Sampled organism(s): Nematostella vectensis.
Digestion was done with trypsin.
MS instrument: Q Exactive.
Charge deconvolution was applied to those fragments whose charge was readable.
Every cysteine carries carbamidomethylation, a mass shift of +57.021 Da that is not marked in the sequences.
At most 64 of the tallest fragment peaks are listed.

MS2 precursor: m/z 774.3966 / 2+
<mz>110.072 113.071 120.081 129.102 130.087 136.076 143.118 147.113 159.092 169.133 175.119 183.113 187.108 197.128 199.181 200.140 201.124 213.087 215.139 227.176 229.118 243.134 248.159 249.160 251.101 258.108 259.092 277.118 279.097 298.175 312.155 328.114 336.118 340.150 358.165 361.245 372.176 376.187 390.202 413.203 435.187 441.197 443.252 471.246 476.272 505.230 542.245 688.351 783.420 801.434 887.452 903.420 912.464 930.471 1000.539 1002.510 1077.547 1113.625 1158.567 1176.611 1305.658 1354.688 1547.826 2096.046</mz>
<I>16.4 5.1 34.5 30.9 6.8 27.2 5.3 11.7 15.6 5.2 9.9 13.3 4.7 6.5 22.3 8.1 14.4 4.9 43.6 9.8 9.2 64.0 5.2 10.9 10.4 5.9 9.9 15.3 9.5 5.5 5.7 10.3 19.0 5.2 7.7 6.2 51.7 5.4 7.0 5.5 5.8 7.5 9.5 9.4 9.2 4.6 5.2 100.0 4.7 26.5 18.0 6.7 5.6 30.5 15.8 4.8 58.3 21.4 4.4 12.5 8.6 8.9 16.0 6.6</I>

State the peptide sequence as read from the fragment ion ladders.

The precursor m/z of 774.3966 at charge 2+ translates to a neutral mass of 1546.779 Da.

y ladder (C-terminus first), start = water + proton (19.018):
y1 147.113: +128.095 = K
y2 248.159: +101.046 = T
y3 361.245: +113.086 = L/I
y4 476.272: +115.027 = D
y6 688.351: +212.079 = a gap, perhaps D + P
y7 801.434: +113.083 = L/I
y8 930.471: +129.037 = E
y9 1077.547: +147.076 = F
y10 1176.611: +99.064 = V
y11 1305.658: +129.047 = E
Subtracting the last y ion from MH+: 242.13 = a gap, perhaps E + L/I, or K + N

b series, read from the N-terminus, beginning at a proton (1.007):
b2 243.134: +242.127 = a gap, perhaps E + L/I, or K + N
b3 372.176: +129.042 = E
b4 471.246: +99.070 = V

The steps fix <gap 242.127>EVFEL<gap 212.079>DLTK, where a mass stands for residues that they leave open. Any L could be I.

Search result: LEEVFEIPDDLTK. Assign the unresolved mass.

242.127: LE, 242.127 by calculation
212.079: PD, 212.080 by calculation
The peptide's calculated mass is 1546.777 Da.

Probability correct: 0.99
Fragment ions: 120.081 F immonium; 129.102 y_1-H2O; 130.087 y_1-NH3; 147.113 y_1; 201.124 int EV-CO; 213.087 int PD; 215.139 a_2; 229.118 int EV; 243.134 b_2; 248.159 y_2; 259.092 int EE; 277.118 int FE; 328.114 int PDD; 361.245 y_3; 372.176 b_3; 376.187 int EVF; 390.202 int FEI; 441.197 int IPDD; 443.252 a_4; 471.246 b_4; 476.272 y_4; 505.230 int EEVF; 542.245 int PDDLT; 688.351 y_6; 783.420 y_7-H2O; 801.434 y_7; 912.464 y_8-H2O; 930.471 y_8; 1077.547 y_9; 1176.611 y_10; 1305.658 y_11